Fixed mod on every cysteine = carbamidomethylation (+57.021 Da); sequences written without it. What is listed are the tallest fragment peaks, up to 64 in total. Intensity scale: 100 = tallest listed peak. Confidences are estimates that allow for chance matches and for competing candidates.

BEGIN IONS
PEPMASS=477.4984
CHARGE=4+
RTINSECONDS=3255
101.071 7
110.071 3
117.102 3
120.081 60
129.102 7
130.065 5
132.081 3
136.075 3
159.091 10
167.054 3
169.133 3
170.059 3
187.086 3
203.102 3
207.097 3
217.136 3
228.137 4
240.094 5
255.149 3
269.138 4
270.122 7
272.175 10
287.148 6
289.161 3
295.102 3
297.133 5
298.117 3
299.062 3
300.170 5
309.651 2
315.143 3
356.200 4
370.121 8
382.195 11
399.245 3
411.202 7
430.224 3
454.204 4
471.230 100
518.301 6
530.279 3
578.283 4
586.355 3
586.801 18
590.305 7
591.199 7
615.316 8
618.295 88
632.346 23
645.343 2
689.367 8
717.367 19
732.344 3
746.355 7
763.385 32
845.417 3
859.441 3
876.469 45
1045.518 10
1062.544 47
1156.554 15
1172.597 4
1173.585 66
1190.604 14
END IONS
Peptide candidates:
1. RAQDFVQWLMNTKRN [very strong]
Mods: none | Molecular formula: C83H131N27O23S | Cleavages seen: 10 of 14 | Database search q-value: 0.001 | Stretches of unproven order: R1-Q3, T12-K13, R14-N15
Labelled peaks: 101.071 [imm Q], 120.081 [imm F], 159.091 [imm W], 272.175 [internal WL-CO], 287.148 [internal QW-CO], 289.161 [y2], 300.170 [internal WL], 309.651 [b5^2], 315.143 [internal QW], 356.200 [b3], 382.195 [y6^2], 399.245 [y3-H2O], 430.224 [y7-NH3^2], 454.204 [b4-NH3], 471.230 [b4], 518.301 [y4], 586.801 [y9-H2O^2], 590.305 [a5], 615.316 [y5-NH3], 618.295 [b5], 632.346 [y5], 645.343 [y10^2], 689.367 [a6], 717.367 [b6], 746.355 [y6-NH3], 763.385 [y6], 845.417 [b7], 859.441 [y7-NH3], 876.469 [y7], 1045.518 [y8-NH3], 1062.544 [y8], 1172.597 [y9-H2O], 1173.585 [y9-NH3], 1190.604 [y9]

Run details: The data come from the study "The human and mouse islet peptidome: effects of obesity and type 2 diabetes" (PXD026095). The study covers Homo sapiens and Mus musculus. No enzymatic digestion preceded the measurement of these peptides. Spectra were acquired on Q Exactive.